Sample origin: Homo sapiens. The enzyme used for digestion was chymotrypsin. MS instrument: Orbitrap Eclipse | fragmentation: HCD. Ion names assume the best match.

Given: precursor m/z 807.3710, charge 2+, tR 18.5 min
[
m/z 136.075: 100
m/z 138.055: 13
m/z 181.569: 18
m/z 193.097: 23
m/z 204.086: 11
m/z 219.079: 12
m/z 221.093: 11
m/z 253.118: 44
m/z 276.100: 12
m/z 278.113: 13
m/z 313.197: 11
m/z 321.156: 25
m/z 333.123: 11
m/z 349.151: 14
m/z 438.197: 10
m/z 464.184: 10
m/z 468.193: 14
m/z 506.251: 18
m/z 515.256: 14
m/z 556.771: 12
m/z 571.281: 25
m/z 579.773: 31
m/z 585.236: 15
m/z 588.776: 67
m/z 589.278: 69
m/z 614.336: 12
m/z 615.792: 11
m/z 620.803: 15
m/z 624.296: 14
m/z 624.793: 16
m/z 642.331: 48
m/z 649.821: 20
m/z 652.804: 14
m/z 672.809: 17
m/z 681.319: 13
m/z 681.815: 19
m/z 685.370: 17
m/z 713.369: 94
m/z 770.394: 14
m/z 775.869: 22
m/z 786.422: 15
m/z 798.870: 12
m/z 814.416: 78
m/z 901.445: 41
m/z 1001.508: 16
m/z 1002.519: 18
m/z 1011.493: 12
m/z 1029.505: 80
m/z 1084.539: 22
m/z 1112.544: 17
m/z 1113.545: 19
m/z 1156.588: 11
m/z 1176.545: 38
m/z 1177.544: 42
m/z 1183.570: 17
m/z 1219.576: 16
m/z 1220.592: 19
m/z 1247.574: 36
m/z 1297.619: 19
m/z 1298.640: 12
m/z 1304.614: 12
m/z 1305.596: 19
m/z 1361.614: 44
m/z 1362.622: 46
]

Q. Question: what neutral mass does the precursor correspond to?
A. Evaluating 2 × (m/z − 1.00728) gives 1612.727 Da.

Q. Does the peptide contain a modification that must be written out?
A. Yes; oxidation on M12.

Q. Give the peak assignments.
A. 136.075 [imm Y]; 713.369 [b8]; 1029.505 [b11]; 814.416 [b9]; 589.278 [b12++ isotope]; 588.776 [b12++]; 642.331 [b7]; 1362.622 [b15 isotope]; 253.118 [y2]; 1361.614 [b15]; 1177.544 [b12 isotope]; 901.445 [b10]; 1176.545 [b12]; 1247.574 [b13]; 579.773 [b12-H2O++]; 193.097 [GY-CO internal]; 681.815 [b15++ isotope]; 1113.545 [b12-CH4SO isotope]; 1297.619 [b15-CH4SO]; 1002.519 [a11 isotope]; 506.251 [b11-H2O++]; 672.809 [b15-NH3++]; 685.370 [a8]; 1112.544 [b12-CH4SO]; 624.793 [b13++ isotope]; 1001.508 [a11]; 786.422 [a9]; 585.236 [y6]; 349.151 [y4-H2O]; 652.804 [b14++]; 624.296 [b13++]; 515.256 [b11++]; 681.319 [b15++]; 278.113 [GGY internal]; 276.100 [QM[Oxidation] internal]; 219.079 [M[Oxidation]A internal]; 614.336 [a7]; 1011.493 [b11-H2O]; 1304.614 [b14]; 333.123 [M[Oxidation]AGG internal]; 221.093 [GY internal]; 313.197 [b3]; 464.184 [TSQM[Oxidation] internal]; 438.197 [y5]

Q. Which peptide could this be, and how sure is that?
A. RGVGSNAATSQM[Oxidation]AGGYA (confidence 0.99)